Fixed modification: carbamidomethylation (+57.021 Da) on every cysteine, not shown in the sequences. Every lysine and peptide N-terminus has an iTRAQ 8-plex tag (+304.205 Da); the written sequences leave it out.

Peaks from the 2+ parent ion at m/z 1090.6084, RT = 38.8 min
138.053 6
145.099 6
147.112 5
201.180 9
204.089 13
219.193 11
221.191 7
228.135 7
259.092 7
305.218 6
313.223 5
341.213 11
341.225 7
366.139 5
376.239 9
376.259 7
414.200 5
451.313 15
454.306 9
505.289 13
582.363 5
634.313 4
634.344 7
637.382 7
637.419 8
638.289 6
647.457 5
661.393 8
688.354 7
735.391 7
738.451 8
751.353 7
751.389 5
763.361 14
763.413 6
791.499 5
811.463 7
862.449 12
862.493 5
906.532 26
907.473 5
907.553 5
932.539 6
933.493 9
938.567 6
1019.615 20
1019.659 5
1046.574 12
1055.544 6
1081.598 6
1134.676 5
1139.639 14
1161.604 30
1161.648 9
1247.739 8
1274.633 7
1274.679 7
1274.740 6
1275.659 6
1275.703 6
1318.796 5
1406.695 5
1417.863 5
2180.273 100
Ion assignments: 376.26 = b1, 451.31 = y1, 505.29 = b2, 634.34 = b3, 738.45 = y3, 862.45 = b5, 906.53 = y5, 933.49 = b6, 1019.62 = y6, 1046.57 = b7, 1081.60 = precursor-H2O++, 1161.60 = b8, 1247.74 = y8, 1274.68 = b9, 1318.80 = y9, 1417.86 = y10
Candidate sequences:
- AEEEVALDIPATWK - very strong, 99%
PTMs: only the fixed ones
Calculated mass: 2179.1986 Da
Error: +1.7 ppm
Intensity explained: 31%
Stretches of unproven order: P10-A11, T12-W13

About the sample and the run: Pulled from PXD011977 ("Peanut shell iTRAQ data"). The sample was obtained from Arachis hypogaea. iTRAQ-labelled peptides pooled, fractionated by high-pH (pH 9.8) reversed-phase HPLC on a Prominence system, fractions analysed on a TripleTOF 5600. Experimental condition: run type: fraction series; material: shell; extract: high-pH reversed-phase peptide fraction; itraq channels: mixed treatment conditions. Proteins were cut into peptides with trypsin. Instrument for these spectra: TripleTOF 5600.